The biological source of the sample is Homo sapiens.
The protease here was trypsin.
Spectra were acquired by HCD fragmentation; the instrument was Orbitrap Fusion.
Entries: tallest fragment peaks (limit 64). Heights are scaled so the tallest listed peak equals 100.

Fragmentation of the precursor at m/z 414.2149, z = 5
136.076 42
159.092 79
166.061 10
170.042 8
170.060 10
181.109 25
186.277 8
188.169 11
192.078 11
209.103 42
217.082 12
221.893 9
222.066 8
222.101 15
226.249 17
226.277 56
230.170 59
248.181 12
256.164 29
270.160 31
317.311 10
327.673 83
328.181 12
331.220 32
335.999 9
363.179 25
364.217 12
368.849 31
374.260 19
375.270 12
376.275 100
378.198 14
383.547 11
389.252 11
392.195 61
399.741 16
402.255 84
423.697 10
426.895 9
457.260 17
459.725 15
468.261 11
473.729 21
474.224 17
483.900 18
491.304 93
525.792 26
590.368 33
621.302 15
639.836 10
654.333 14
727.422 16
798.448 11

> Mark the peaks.
376.275 (y1), 491.304 (y2), 590.368 (y3), 727.422 (y4), 364.217 (y4++), 399.741 (y5++), 468.261 (y6++), 331.220 (b1), 402.255 (b2), 270.160 (b3++), 654.333 (b4), 327.673 (b4++), 392.195 (b5++), 473.729 (b6++), 374.260 (a2), 181.109 (int AH-CO), 209.103 (int AH), 136.076 (imm. Y), 159.092 (imm. W), 230.170 (tag ion)

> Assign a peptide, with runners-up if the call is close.
(tmt)-TAHDEYWHAHVDK(tmt), probability 99%

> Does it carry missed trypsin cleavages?
None were missed.